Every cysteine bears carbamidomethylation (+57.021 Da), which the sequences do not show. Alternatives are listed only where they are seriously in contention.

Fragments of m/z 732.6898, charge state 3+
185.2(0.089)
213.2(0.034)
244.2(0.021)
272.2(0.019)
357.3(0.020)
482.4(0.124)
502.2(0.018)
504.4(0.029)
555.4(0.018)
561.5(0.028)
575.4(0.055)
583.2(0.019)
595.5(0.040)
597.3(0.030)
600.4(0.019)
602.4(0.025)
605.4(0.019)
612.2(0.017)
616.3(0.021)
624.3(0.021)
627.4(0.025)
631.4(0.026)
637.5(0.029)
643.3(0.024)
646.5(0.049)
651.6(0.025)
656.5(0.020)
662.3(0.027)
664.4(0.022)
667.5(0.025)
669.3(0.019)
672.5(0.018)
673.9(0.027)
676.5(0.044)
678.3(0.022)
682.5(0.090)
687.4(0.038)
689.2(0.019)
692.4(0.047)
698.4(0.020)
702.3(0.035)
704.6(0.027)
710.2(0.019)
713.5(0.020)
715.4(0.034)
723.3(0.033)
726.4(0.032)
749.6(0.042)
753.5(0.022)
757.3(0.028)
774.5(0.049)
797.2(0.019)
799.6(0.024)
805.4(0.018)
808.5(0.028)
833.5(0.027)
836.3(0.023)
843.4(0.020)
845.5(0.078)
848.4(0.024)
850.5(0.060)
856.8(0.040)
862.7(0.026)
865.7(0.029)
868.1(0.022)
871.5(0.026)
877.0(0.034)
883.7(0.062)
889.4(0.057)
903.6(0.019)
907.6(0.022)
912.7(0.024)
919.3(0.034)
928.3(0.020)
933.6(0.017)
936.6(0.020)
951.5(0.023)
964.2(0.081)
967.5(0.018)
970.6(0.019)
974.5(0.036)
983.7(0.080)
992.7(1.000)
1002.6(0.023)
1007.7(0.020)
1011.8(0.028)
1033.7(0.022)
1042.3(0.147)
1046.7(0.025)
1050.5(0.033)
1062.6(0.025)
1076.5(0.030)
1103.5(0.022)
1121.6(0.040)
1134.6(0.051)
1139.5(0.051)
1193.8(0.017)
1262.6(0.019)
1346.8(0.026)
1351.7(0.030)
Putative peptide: LVGCTRYPDCEYSLPLPR
Estimated probability: 0.99
Elemental formula: C96H150N26O29S2; Calculated monoisotopic mass: 2195.0503 Da; Precursor error: -1.3 ppm; Cleavages seen: 11 of 17; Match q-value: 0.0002; Precursor neutral mass: 2195.048 Da; Order not shown by the fragments: C4-R6, P8-D9, P15-R18
Peak assignments: 992.7: y16^2, 1042.3: y17^2, 482.4: y4, 682.5: y6, 185.2: a2, 964.2: y15^2, 983.7: y16-H2O^2, 845.5: y7, 850.5: b7, 1134.6: y9, 676.5: b11^2, 595.5: y5, 687.4: b6, 974.5: y8, 213.2: b2, 1351.7: b11, 673.9: y11^2, 1346.8: y11, 1062.6: b9

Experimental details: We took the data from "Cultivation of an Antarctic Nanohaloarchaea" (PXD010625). Digestion: trypsin. Measurements were performed with Orbitrap Fusion Lumos as the instrument. Fragment tolerance: 0.5 m/z.